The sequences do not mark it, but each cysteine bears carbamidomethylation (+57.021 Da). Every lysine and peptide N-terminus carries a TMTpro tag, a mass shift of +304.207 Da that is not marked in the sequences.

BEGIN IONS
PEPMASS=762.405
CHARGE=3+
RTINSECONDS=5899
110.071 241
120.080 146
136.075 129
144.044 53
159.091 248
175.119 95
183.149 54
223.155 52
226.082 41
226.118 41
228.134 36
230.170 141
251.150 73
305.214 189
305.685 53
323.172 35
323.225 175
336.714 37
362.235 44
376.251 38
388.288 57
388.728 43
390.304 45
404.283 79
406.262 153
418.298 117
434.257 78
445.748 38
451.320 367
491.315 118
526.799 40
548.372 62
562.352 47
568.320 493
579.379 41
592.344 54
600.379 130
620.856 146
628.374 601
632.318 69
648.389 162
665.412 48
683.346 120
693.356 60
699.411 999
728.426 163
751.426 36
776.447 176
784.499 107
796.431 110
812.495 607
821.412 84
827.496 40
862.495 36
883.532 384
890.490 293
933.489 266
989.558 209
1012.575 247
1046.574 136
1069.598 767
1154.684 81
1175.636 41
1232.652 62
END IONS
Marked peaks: 890.490 b(5), 159.091 imm(W), 110.071 imm(H), 989.558 b(6), 305.214 tag ion, 776.447 b(4), 648.389 b(3), 406.262 a(1), 175.119 y(1), 434.257 b(1), 632.318 y(6), 1175.636 b(7), 862.495 a(5)
Candidate: ETLQNVWIHLDGP[Oxidation]GVMR (45%); alternatively ETLQNVWIHLDGPGVM[Oxidation]R (30%); alternatively another sequence or form (25%)

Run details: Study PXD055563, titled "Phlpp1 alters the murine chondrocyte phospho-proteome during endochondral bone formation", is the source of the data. Sample from Mus musculus. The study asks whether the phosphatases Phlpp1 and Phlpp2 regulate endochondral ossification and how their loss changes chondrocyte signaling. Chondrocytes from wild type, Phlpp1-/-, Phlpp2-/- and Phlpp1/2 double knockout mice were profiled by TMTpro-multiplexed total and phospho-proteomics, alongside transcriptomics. The sample: material: chondrocytes; extract: total protein (unenriched); fraction: 08. Proteolysis: trypsin. MS/MS acquired on Orbitrap Fusion Lumos.